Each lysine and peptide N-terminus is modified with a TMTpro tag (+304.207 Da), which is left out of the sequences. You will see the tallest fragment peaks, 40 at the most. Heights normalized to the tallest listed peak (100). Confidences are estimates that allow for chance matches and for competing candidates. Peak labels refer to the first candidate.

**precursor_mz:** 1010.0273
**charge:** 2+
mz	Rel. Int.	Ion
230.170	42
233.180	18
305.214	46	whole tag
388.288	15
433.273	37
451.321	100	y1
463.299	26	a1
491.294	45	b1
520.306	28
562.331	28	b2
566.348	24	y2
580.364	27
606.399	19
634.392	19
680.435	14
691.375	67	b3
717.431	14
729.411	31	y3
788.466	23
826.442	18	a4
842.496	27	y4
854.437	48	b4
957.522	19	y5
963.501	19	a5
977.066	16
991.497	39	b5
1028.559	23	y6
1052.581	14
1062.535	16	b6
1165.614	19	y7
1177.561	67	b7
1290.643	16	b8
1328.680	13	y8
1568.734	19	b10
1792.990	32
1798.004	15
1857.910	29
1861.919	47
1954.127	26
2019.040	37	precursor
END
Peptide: WAEYHADIYDK [99%]
Modified residues: only the fixed ones
Monoisotopic mass: 2018.0395 Da
Intensity explained: 63%
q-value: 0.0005
From protein: 14 kDa phosphohistidine phosphatase (PHPT1, Q9NRX4)
Location: 49-59
Observed mass: 2018.040 Da
Stretches of unproven order: none

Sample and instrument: Derived from Homo sapiens. enzyme=trypsin. MS/MS acquired on Q Exactive HF-X. These are deconvoluted peaks, so an ion of higher charge, the precursor included, can appear at its 1+ m/z.